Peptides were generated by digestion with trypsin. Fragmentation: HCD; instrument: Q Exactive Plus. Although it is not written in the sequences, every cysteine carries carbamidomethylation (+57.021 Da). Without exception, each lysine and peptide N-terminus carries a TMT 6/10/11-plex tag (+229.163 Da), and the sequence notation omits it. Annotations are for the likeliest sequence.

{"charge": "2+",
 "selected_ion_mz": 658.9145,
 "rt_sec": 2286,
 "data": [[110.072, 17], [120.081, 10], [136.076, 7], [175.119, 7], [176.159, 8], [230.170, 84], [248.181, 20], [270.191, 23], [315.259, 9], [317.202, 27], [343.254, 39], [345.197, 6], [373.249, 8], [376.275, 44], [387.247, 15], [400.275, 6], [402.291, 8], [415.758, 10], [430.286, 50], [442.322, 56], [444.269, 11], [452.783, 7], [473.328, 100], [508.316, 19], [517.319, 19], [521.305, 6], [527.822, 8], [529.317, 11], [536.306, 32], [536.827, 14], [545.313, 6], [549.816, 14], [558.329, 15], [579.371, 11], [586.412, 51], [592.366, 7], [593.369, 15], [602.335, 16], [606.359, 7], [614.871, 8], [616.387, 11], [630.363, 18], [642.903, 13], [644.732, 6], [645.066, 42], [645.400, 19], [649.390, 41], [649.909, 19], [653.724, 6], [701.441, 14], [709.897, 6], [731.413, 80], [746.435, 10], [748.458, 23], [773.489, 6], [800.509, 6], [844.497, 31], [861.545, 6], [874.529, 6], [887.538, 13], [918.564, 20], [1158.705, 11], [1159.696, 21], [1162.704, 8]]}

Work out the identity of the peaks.
- y1, 376.275
- y2, 473.328
- y3, 586.412
- y4, 701.441
- y5, 800.509
- y6, 887.538
- y6 2+, 444.269
- b1, 317.202
- b2, 430.286
- b3, 517.319
- b4, 616.387
- b5, 731.413
- b6, 844.497
- a2, 402.291
- parent-H2O 2+, 649.909
- intact tag, 230.170

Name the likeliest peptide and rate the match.
SLSVDIPK, 99%

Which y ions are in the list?
y1, y2, y3, y4, y5 and y6.